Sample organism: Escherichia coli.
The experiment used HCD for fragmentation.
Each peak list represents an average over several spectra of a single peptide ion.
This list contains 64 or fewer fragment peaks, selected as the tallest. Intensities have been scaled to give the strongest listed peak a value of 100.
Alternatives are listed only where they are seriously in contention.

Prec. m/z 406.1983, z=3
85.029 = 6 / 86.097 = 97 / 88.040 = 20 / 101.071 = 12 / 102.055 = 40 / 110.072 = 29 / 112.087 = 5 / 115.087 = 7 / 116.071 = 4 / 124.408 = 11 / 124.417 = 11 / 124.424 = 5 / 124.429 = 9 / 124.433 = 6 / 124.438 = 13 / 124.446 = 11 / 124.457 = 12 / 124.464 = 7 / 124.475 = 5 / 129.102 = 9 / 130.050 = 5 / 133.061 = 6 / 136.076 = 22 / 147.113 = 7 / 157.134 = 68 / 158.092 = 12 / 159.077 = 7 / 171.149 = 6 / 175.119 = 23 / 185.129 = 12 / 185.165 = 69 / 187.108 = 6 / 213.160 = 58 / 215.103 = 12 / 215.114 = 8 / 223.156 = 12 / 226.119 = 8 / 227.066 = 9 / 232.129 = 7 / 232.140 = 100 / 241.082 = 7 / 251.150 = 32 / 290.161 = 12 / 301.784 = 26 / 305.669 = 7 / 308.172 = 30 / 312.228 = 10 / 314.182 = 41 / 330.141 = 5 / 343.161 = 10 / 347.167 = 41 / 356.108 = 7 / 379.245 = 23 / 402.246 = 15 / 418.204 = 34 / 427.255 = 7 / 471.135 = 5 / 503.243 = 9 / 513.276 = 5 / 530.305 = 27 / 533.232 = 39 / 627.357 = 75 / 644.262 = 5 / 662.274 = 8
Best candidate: LVVDQEDADGR, 0.99
Chemical formula: C49H81N15O21 | Monoisotopic mass: 1215.5731 Da | Matched intensity: 49% | Backbone bonds with an ion: 9 of 10 | Protein match: Oxygen-insensitive NAD(P)H nitroreductase (nfsB, P38489) | Protein positions: 97-107 | Taxon: Escherichia coli | Stretches of unproven order: L1-V2
Fragment assignments: 86.10 is immonium L/I | 88.04 is immonium D | 101.07 is immonium Q | 102.06 is immonium E | 112.09 is immonium R-NH3 | 158.09 is y(1)-NH3+ | 175.12 is y(1)+ | 185.17 is a(2)+ | 187.11 is internal VD-CO | 213.16 is b(2)+ | 215.10 is internal VD | 215.11 is y(2)-NH3+ | 232.14 is y(2)+ | 312.23 is b(3)+ | 330.14 is y(3)-NH3+ | 343.16 is internal VDQ | 347.17 is y(3)+ | 418.20 is y(4)+ | 427.26 is b(4)+ | 533.23 is y(5)+ | 644.26 is y(6)-H2O+ | 662.27 is y(6)+